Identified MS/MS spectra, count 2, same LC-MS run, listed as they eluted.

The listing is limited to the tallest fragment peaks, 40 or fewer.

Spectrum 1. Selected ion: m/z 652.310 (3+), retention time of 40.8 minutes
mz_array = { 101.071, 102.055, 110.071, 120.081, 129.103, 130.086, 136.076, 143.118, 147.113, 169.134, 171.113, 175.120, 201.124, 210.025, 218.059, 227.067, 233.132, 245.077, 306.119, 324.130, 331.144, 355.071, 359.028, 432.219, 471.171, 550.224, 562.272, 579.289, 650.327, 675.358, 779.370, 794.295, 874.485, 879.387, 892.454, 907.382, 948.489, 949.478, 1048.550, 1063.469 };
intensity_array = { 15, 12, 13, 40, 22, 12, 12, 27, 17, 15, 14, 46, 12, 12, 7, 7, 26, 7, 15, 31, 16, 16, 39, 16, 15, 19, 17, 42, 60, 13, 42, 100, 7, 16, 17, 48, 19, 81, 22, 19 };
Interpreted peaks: y1 (175.120), y3 (432.219), y4 (579.289), y5 (650.327), y6 (779.370), y7 (892.454), y8 (949.478), y9 (1048.550), b3 (324.130), b5 (550.224), b7 (794.295), b8 (907.382), b10 (1063.469), y4-NH3 (562.272), b3-H2O (306.119), a8 (879.387), internal GL-CO (143.118), internal GL (171.113), internal ED-H2O (227.067), internal ED (245.077), internal PEED (471.171), immonium Q (101.071), immonium E (102.055), immonium H (110.071), immonium F (120.081)
Peptide: HGEPEEDIVGLQ[+0.9840]AFQER
Certainty: near certain, 99%
Lower-ranked matches: none
Organism: Homo sapiens | Residues the ladder does not order: H1-E3, P4-E5, E6-D7, Q15-E16

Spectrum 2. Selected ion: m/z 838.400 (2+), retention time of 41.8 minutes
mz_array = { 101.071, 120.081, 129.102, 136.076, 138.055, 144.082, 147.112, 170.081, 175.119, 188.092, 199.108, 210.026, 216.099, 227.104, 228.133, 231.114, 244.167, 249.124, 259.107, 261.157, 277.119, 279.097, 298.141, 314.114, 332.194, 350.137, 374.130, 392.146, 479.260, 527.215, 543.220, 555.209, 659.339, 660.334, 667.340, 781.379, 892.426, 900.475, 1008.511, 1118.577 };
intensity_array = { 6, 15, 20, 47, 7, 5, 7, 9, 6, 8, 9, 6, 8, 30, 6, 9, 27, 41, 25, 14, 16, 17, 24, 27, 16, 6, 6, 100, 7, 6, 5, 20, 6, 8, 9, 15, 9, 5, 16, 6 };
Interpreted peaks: y1 (147.112), y2 (261.157), y3 (332.194), y4 (479.260), y6 (667.340), y7 (781.379), y9 (1008.511), b2 (277.119), b3 (392.146), b4 (555.209), y1-H2O (129.102), y8-NH3 (892.426), b2-H2O (259.107), b3-H2O (374.130), a2 (249.124), a4 (527.215), internal NT (216.099), internal VQ (228.133), internal YD (279.097), immonium Q (101.071), immonium F (120.081), immonium Y (136.076)
Peptide: [+42.0106]-AYDYLVQNTSFANK
Certainty: near certain, 99%
Lower-ranked matches: none
Organism: Homo sapiens | Residues the ladder does not order: A1-Y2, V6-Q7, T9-S10

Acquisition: The sample derives from Homo sapiens. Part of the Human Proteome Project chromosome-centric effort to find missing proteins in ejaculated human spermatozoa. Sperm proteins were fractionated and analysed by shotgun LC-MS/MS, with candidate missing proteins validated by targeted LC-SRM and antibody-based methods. Sample details: material: ejaculated spermatozoa. Peptides were produced with trypsin as the protease. Fragmentation | HCD.